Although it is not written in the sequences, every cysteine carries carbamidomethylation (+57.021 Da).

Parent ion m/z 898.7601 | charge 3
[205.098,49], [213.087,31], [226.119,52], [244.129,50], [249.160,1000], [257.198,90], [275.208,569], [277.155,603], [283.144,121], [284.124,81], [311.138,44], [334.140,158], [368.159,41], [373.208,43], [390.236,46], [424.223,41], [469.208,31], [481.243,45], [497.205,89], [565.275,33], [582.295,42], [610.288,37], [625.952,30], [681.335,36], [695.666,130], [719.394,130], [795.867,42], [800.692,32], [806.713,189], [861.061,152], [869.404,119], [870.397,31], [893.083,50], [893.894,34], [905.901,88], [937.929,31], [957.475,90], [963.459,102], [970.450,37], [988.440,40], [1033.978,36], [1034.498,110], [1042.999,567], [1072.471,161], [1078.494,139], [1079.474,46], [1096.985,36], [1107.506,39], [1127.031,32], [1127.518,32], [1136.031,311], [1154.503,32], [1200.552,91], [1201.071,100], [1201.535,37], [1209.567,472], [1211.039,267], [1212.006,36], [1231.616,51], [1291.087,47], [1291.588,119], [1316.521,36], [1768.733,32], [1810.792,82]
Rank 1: IYFGEPLHFSGRPDDEDSELDKK
Probability correct: 99%
Elemental formula: C120H176N30O41
Theoretical neutral mass: 2693.2609 Da
Protein: Acyltransferase domain protein (MXAN_1946, Q1DAY9)
Taxon: Myxococcus xanthus
Peak labels:
FG internal 205.098
PD internal 213.087
DK internal 244.129
a2 249.160
y2-H2O 257.198
y2 275.208
b2 277.155
YF-CO internal 283.144
GEP internal 284.124
YF internal 311.138
FGE internal 334.140
YFG internal 368.159
y3-NH3 373.208
y3 390.236
b3 424.223
b4 481.243
YFGE internal 497.205
a5 582.295
b5 610.288
y6 719.394
y14^2 795.867
y21^3 806.713
y22^3 861.061
y15^2 869.404
parent-NH3^3 893.083
y16^2 937.929
b8 957.475
y8 963.459
b17^2 988.440
y18^2 1042.999
y9 1078.494
y20-H2O^2 1127.031
y20-NH3^2 1127.518
y20^2 1136.031
y21-H2O^2 1200.552
b21-H2O^2 1201.535
y21^2 1209.567
y22^2 1291.087
y22^2+i 1291.588

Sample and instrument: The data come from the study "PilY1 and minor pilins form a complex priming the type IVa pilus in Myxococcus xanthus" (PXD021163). This sample is of Myxococcus xanthus DK 1622 origin. Sample details: strain: DK1622 derivative. Protease for the digest: trypsin. Data were collected on Q Exactive.